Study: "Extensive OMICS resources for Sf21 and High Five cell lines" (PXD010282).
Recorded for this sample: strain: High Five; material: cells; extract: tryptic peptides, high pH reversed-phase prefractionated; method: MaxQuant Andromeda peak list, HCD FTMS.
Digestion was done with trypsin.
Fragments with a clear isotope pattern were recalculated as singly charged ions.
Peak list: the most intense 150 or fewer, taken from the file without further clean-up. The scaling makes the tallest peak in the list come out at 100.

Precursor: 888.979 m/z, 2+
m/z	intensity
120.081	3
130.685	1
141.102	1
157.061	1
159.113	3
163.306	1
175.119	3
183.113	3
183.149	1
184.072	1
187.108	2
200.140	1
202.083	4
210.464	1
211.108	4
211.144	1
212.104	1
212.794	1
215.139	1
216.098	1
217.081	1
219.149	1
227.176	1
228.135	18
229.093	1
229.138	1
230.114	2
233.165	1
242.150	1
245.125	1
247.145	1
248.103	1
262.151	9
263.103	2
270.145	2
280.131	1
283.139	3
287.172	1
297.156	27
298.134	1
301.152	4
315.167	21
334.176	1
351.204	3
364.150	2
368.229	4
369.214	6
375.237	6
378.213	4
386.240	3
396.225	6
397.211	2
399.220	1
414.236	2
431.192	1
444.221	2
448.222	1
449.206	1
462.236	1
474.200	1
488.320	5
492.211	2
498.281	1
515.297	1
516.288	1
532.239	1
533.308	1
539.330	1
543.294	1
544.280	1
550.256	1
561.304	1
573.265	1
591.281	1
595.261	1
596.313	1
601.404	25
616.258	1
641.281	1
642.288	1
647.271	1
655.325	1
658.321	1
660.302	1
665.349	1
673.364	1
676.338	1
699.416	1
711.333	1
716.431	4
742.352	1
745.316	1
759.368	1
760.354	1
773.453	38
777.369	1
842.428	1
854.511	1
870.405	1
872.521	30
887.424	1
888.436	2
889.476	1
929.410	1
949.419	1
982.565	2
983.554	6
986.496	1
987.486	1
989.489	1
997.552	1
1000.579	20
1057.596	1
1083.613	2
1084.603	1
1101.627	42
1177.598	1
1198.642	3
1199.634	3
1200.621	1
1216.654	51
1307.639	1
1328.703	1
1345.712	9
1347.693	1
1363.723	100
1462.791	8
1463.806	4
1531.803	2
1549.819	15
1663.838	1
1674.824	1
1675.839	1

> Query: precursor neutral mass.
Multiplying (m/z − 1.00728) by 2 gives a neutral mass of 1775.943 Da.

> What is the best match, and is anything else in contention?
LNSVFDTQVGDLLISR - firm

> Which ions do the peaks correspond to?
imm F at 120.081, internal-SV-CO at 159.113, y(1) at 175.119, internal-NS-H2O at 184.072, internal-SV at 187.108, a(2) at 200.140, internal-NS at 202.083, b(2)-NH3 at 211.108, internal-TQ-H2O at 212.104, internal-DT at 217.081, internal-VF-CO at 219.149, internal-LL at 227.176, b(2) at 228.135, b(2) M+1 at 229.138, internal-TQ at 230.114, y(2)-NH3 at 245.125, internal-VF at 247.145, y(2) at 262.151, internal-FD at 263.103, internal-NSV-H2O at 283.139, a(3) at 287.172, b(3)-H2O at 297.156, internal-NSV at 301.152, b(3) at 315.167, internal-SVF at 334.176, internal-FDT at 364.150, y(3) at 375.237, a(4) at 386.240, b(4)-H2O at 396.225, b(4)-NH3 at 397.211, b(4) at 414.236, internal-NSVF at 448.222, internal-SVFD at 449.206, y(4) at 488.320, internal-FDTQ at 492.211, a(5) at 533.308, b(5)-H2O at 543.294, b(5)-NH3 at 544.280, b(5) at 561.304, y(5) at 601.404, b(6)-H2O at 658.321, y(12)-H2O++ at 673.364, y(6) at 716.431, b(7)-H2O at 759.368, b(7)-NH3 at 760.354, y(7) at 773.453, y(8)-H2O at 854.511, y(8) at 872.521, y(9)-H2O at 982.565, y(9)-NH3 at 983.554, b(9)-H2O at 986.496, b(9)-NH3 at 987.486, y(9) at 1000.579, y(10)-H2O at 1083.613, y(10)-NH3 at 1084.603, y(10) at 1101.627, y(11)-H2O at 1198.642, y(11) at 1216.654, y(12)-H2O at 1345.712, y(12) at 1363.723, y(13) at 1462.791, y(13) M+1 at 1463.806, y(14)-H2O at 1531.803, y(14) at 1549.819

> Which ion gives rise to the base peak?
The ion y(12) gives the peak at m/z 1363.723; it corresponds to the last 12 residues (FDTQVGDLLISR), charge 1+.

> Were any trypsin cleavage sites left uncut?
Zero missed sites.

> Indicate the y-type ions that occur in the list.
y1, y2, y3, y4, y5, y6, y7, y8, y9, y10, y11, y12, y13 and y14.